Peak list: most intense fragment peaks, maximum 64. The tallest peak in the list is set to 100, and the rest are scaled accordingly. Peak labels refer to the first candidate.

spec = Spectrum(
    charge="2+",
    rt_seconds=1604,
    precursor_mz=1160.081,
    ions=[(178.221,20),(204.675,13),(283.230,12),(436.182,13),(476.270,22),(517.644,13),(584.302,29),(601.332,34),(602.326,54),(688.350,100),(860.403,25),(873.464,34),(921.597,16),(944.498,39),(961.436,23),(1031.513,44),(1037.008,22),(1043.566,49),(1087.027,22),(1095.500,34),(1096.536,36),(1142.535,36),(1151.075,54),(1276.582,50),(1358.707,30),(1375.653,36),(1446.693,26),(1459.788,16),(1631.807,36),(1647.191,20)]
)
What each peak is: 476.270 [y4], 688.350 [y6 +PN[+0.9840]], 873.464 [y8 +GK], 944.498 [y9 +A], 1043.566 [y10 +V], 1358.707 [y13 +SID], 1031.513 [y19 2+], 860.403 [b7], 961.436 [b8 +T], 1276.582 [b11 +SID], 1375.653 [b12 +V], 1446.693 [b13 +A], 1631.807 [b15 +GK], 1087.027 [b20 2+], 584.302 [b5-H2O], 1151.075 [p-H2O 2+]
Shortlist:
- KESKEEETSIDVAGKPN[+0.9840]EVTK	98%
Molecular formula: C97H163N25O40
Share of listed intensity explained: 65%
Bond coverage: 9 of 20
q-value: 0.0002
Precursor neutral mass: 2318.147 Da
Stretches of unproven order: K1-E2, S3-E7, S9-D11, G14-K15, P16-N17, E18-T20

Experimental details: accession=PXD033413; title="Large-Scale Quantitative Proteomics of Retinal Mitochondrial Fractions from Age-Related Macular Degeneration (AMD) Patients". Derived from Homo sapiens. Sample details: material: retinal pigment epithelium, organelle-enriched fraction; clinical group: early AMD (Minnesota Grading System stage 2). Protease for the digest: trypsin. Measured on Orbitrap Fusion Lumos.